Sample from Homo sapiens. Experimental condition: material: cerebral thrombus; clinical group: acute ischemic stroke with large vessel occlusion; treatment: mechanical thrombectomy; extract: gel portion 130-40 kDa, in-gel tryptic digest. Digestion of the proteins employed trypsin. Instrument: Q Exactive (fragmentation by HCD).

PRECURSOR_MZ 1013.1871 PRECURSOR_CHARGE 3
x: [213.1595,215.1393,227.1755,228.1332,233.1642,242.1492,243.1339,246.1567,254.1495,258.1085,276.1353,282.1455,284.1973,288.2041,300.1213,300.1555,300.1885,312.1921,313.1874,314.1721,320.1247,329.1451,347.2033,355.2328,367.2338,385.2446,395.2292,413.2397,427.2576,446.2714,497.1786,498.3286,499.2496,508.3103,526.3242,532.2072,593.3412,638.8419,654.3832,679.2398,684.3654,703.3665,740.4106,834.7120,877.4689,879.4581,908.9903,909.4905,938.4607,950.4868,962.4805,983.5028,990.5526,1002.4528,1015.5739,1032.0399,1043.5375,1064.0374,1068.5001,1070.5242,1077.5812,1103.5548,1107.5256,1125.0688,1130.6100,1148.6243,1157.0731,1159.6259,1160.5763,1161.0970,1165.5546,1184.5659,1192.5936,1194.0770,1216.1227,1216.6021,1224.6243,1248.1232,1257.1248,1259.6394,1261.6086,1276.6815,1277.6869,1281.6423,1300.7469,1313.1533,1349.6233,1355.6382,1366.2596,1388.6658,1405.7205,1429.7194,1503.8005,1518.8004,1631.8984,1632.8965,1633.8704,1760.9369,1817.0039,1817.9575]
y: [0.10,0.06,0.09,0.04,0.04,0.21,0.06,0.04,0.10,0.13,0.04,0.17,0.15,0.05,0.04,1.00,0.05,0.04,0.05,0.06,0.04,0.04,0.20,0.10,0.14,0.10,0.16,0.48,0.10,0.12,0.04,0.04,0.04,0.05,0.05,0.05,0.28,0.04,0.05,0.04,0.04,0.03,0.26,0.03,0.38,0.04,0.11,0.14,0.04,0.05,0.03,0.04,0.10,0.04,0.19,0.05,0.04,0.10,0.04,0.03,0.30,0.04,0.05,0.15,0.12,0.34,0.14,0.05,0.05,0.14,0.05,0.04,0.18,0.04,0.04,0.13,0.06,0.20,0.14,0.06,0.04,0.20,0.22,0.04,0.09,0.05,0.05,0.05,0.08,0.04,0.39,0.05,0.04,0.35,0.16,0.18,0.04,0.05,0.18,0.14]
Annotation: int(VL) (213.1595) | int(LE-CO) (215.1393) | int(LI) (227.1755) | int(IQ) (242.1492) | int(LE) (243.1339) | y2 (246.1567) | int(EQ) (258.1085) | b3-H2O (282.1455) | int(AVL) (284.1973) | b3 (300.1555) | int(IQA) (313.1874) | int(EQA) (329.1451) | y3 (347.2033) | int(LIQ) (355.2328) | a4 (385.2446) | b4-H2O (395.2292) | b4 (413.2397) | y4 (446.2714) | a5 (498.3286) | b5-H2O (508.3103) | b5 (526.3242) | y5 (593.3412) | y11(2+) (638.8419) | b6 (654.3832) | y12(2+) (703.3665) | y6 (740.4106) | y7 (877.4689) | y16(2+) (908.9903) | y16(2+) 13C (909.4905) | y8 (990.5526) | y18-CH4SO(2+) (1032.0399) | y18(2+) (1064.0374) | y9 (1077.5812) | y20-CH4SO(2+) (1125.0688) | y10-H2O (1130.6100) | y10 (1148.6243) | y20(2+) (1157.0731) | y21(2+) (1192.5936) | y11 (1276.6815) | y11 13C (1277.6869) | y23(2+) (1313.1533) | b13-H2O (1388.6658) | y12 (1405.7205) | y13 (1518.8004) | y14 (1631.8984) | y14 13C (1632.8965)
Ranking:
  EAVLIQAGEYM(+15.99)GQLLEQASLHFFVTAR (0.99)
Formula: C137H213N35O41S
Calculated mass: 3036.5379 Da
Precursor error: +0.5 ppm
Intensity explained: 69%
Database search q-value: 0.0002
From protein: Coagulation factor XIII A chain (F13A1, P00488)
Residues: 586-612
Protein's organism: Homo sapiens
Observed mass: 3036.539 Da
Order not shown by the fragments: E1-V3, G8-E9, Y10-M11, G12-Q13, A26-R27